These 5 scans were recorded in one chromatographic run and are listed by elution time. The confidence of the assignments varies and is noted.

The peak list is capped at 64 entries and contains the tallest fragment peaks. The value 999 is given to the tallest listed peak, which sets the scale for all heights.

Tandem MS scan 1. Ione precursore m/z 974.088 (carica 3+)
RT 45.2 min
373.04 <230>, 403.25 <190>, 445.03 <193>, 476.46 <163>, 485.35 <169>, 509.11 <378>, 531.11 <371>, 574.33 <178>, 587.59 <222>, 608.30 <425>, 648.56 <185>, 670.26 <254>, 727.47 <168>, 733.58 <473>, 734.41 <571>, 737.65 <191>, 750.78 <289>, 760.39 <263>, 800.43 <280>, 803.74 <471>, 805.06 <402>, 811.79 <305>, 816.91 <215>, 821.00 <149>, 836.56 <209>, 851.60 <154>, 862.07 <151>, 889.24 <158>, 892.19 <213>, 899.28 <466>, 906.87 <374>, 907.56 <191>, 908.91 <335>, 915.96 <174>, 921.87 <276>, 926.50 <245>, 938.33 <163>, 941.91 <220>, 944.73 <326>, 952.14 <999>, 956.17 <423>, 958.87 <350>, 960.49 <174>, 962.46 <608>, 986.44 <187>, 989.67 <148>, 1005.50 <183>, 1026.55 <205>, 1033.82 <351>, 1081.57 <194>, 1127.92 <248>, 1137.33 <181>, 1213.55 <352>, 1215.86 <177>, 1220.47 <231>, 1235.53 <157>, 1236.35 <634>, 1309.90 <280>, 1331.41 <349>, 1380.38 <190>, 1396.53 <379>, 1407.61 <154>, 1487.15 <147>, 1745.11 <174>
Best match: YGNDGYGENLNTGGNWM[Oxidation]TSEPGSDRGR
Certainty: 0.35
Other possibilities: YGNDGYGENQNTGGNWMTSEPGSDRGR at M+1 (confidence 0.25)
Annotated peaks (top candidate):
- y7^2+, 373.04
- y4-18, 485.35
- b6, 670.26
- b7 or y7-17, 727.47
- y15^2+, 811.79
- y9, 960.49
- b21^2+, 1137.33
- y23^2+, 1236.35

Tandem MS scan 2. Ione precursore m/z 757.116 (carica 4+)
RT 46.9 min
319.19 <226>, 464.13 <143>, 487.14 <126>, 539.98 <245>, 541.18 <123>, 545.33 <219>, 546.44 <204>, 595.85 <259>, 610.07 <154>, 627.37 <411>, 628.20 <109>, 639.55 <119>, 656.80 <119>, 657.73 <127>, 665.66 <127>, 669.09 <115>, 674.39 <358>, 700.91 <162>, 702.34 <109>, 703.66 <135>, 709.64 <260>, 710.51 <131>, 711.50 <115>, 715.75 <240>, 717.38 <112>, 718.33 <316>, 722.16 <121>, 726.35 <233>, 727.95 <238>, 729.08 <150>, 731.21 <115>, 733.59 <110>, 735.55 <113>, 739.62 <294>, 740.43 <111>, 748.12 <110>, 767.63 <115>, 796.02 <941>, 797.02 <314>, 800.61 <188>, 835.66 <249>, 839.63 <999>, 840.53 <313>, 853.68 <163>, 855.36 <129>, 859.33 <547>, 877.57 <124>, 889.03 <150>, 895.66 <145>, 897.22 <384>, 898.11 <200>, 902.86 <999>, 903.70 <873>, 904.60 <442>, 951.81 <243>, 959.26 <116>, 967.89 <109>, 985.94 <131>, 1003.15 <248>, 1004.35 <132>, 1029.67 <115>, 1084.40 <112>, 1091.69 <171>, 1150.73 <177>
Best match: NGFMAAHYQAQQSGQRPPSIEVYDSSR at M+1
Certainty: 0.55
Other possibilities: N[Deamidated]GFMAAHYQAQQSGQRPPSIEVYDSSR (confidence 0.15); NGFMAAHYQAQQ[Deamidated]SGQRPPSIEVYDSSR (confidence 0.10); NGFMAAHYQAQ[Deamidated]QSGQRPPSIEVYDSSR (confidence 0.05)
Annotated peaks (top candidate):
- b3, 319.19
- y4, 464.13
- y5, 627.37
- y5 iso1, 628.20
- b12^2+, 674.39
- y6, 726.35
- y13^2+, 767.63
- y14^2+, 796.02
- y22^3+, 835.66
- y15^2+, 839.63
- y7, 855.36
- y23^3+, 859.33
- y24^3+, 902.86
- y17^2+, 967.89
- y18^2+, 1003.15
- b10, 1091.69

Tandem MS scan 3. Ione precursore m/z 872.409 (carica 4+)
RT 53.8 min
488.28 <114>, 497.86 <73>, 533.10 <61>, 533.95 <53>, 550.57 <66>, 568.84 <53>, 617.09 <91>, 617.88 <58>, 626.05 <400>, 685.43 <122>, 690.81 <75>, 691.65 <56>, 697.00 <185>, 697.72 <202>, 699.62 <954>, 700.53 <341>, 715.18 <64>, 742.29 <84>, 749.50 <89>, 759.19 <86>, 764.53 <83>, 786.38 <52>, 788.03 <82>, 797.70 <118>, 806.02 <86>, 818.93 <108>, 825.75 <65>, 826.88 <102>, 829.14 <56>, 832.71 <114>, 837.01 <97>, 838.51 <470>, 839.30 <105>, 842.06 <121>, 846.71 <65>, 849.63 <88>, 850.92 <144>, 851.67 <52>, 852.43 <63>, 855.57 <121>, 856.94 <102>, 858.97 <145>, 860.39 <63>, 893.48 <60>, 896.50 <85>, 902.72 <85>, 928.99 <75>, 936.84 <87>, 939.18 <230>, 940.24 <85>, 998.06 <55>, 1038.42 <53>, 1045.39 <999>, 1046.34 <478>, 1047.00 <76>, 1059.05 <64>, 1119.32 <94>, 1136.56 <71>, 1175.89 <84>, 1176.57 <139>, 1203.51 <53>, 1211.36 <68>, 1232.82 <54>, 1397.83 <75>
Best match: TVHHM[Oxidation]QDEAANFPDPADRASQEEEFSLELR at M+1
Certainty: 0.65
Other possibilities: TVHHM[Oxidation]QDEAANFPDPADRASQ[Deamidated]EEEFSLELR (confidence 0.15); TVHHM[Oxidation]QDEAAN[Deamidated]FPDPADRASQEEEFSLELR (confidence 0.05)
Annotated peaks (top candidate):
- b8^2+, 497.86
- b10^2+, 568.84
- b11^2+, 626.05
- b12^2+, 699.62
- y6, 764.53
- y13^2+, 797.70
- y7, 893.48
- y16^2+, 939.18
- y18^2+, 1045.39
- b10, 1136.56
- y20^2+, 1175.89
- y21^2+, 1211.36
- b22^2+, 1232.82

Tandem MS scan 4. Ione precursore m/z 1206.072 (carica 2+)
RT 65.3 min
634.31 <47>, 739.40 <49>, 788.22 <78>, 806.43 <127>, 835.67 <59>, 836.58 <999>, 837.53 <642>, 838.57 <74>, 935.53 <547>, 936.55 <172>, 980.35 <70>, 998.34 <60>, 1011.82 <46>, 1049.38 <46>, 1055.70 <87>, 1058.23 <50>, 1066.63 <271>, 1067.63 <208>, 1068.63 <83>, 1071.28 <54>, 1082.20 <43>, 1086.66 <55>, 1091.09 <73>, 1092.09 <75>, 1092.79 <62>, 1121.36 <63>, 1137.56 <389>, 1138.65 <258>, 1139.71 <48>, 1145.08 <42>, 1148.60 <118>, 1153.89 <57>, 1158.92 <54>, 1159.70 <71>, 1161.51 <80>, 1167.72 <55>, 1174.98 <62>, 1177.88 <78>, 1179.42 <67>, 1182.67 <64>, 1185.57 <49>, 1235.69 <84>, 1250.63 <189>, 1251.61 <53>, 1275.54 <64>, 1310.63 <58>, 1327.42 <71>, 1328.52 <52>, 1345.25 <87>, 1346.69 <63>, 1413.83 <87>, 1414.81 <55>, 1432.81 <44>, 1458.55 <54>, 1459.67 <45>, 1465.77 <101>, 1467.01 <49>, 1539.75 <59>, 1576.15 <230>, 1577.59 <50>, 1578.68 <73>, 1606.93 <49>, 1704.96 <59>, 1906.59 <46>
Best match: SVDDYQ[Deamidated]EC[Carbamidomethyl]YLAMVPSHAVVAR
Certainty: 0.85
Molecular formula: C104H159N27O35S2 | Cleavages seen: 8 of 20 | Order not fixed by the main ion series: S1-D3, D4-C8, S15-R21
Annotated peaks:
- y7, 739.40
- y8, 836.58
- y8 iso1, 837.53
- y9, 935.53
- y9 iso1, 936.55
- b8-18, 980.35
- b8, 998.34
- y18^2+, 1055.70
- y10, 1066.63
- y10 iso1, 1067.63
- y11, 1137.56
- y11 iso1, 1138.65
- b9, 1161.51
- y12, 1250.63
- y12 iso1, 1251.61
- b11-18, 1327.42
- y13, 1413.83
- y13 iso1, 1414.81
- b12-18, 1458.55

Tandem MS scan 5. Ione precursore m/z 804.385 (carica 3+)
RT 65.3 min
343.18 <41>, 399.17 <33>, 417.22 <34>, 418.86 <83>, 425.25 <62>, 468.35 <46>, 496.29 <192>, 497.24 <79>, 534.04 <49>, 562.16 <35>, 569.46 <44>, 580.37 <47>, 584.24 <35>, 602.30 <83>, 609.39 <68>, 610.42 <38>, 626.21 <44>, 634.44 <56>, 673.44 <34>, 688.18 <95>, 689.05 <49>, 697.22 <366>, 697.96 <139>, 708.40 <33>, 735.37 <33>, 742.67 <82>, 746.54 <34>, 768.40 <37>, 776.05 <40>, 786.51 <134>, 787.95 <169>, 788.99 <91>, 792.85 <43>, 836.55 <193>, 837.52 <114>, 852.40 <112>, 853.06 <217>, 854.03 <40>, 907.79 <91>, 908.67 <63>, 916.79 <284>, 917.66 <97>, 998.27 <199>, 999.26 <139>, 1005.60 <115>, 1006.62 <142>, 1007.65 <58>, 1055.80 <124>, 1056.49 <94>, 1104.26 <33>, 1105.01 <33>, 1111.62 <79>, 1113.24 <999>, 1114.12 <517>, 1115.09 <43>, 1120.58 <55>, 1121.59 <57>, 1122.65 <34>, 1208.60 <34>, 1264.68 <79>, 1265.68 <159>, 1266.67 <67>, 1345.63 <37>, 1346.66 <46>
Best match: none found

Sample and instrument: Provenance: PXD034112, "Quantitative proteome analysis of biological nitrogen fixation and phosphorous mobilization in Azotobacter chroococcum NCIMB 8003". Label-free quantitative proteomics of the free-living diazotroph Azotobacter chroococcum grown under nitrogen-fixing (diazotrophic) and/or phosphorus-mobilizing conditions. Cells were sampled at matched growth and consumption rates to compare proteome changes between conditions. The dataset was later reanalysed to test how statistical methods affect functional enrichment. The sample: organism: Azotobacter chroococcum; strain: NCIMB 8003; material: cells. Digest: trypsin. Instrument = Orbitrap Fusion; fragmentation = CID. Low-resolution MS/MS; allow 0.5 m/z on fragment masses.